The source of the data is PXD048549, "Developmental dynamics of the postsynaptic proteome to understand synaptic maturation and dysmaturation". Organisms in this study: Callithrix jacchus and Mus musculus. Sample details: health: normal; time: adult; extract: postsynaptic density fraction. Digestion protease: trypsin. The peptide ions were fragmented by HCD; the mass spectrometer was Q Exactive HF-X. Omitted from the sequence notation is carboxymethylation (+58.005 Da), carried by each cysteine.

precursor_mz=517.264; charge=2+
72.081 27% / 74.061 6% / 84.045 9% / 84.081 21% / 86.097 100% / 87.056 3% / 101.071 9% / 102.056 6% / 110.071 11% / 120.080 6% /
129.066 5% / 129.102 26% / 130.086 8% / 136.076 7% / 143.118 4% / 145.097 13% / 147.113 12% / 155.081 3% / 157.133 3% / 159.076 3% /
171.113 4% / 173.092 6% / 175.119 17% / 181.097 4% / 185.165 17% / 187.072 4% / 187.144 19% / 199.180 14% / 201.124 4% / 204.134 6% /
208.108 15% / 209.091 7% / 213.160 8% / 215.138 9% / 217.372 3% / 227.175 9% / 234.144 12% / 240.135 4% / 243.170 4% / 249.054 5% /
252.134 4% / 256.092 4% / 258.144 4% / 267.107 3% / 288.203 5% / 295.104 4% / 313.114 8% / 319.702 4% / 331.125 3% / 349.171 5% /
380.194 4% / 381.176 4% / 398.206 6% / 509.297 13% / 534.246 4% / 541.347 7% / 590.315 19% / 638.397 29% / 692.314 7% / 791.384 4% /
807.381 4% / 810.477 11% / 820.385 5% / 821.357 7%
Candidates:
1) EGSGIGAIDSK (confident)
Chemical formula: C42H72N12O18 | Calculated mass: 1032.5088 Da | Cleavages seen: 6 of 10 | From protein: Citrate synthase (CS, F7F4A4) | Position in protein: 226-236 | Neutral mass: 1032.513 Da
Peaks accounted for: 84.045 = imm. E-H2O | 84.081 = imm. K-NH3 | 86.097 = imm. L/I | 102.056 = a1 | 129.102 = y1-H2O | 130.086 = y1-NH3 | 147.113 = y1 | 159.076 = a2 | 187.072 = b2 | 234.144 = y2 | 256.092 = b3-H2O | 258.144 = y5-H2O^2+ | 313.114 = b4-H2O | 331.125 = b4 | 349.171 = y3 | 590.315 = y6